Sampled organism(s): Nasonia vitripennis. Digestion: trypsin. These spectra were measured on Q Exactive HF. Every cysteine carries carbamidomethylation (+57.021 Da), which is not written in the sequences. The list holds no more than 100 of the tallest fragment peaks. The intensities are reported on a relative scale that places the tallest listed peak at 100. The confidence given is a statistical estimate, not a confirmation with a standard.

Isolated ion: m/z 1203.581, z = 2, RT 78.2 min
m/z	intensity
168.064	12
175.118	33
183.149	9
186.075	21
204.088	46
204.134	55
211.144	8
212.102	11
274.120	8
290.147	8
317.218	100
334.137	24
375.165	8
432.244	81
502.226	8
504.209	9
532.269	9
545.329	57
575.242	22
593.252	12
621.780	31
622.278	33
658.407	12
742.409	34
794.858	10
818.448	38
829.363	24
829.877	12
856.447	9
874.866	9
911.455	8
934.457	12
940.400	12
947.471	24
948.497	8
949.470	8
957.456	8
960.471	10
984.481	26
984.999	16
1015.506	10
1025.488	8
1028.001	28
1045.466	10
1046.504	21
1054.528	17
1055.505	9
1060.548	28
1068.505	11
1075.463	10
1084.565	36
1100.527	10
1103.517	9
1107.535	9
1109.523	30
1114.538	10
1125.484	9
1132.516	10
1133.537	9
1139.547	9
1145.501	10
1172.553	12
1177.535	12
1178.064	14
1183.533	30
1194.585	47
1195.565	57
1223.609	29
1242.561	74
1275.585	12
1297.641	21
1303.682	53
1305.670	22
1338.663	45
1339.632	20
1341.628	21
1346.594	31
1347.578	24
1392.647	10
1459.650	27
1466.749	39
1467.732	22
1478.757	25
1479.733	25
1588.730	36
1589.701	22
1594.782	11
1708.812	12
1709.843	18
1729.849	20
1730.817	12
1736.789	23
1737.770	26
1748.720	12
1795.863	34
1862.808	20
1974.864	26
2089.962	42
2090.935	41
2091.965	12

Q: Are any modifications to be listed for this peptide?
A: No, none to report.

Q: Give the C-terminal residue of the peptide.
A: K, that is, lysine.

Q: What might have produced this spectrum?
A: STYSTASNQKDYLECIIDLGK (99%)

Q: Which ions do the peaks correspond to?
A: 204.134 = y2, 317.218 = y3, 432.244 = y4, 545.329 = y5, 658.407 = y6, 818.448 = y7, 947.471 = y8, 1338.663 = y11, 1466.749 = y12, 1795.863 = y15, 984.481 = y17(2+), 1028.001 = y18(2+), 1109.523 = y19(2+), 940.400 = b9, 1068.505 = b10, 1183.533 = b11, 1346.594 = b12, 1459.650 = b13, 1588.730 = b14, 794.858 = b14(2+), 1748.720 = b15, 874.866 = b15(2+), 2089.962 = b18, 1045.466 = b18(2+), 1100.527 = y19-18(2+), 334.137 = b3-18, 593.252 = b6-18, 1194.585 = p-18(2+)

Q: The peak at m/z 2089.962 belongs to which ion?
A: m/z 2089.962 is labelled b18, which refers to the first 18 residues (STYSTASNQKDYLECIID), charge 1+.

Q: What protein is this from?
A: BRO1 domain-containing protein (A0A7M7T975), residues 27 to 47 (other genes whose proteins hold it: 2).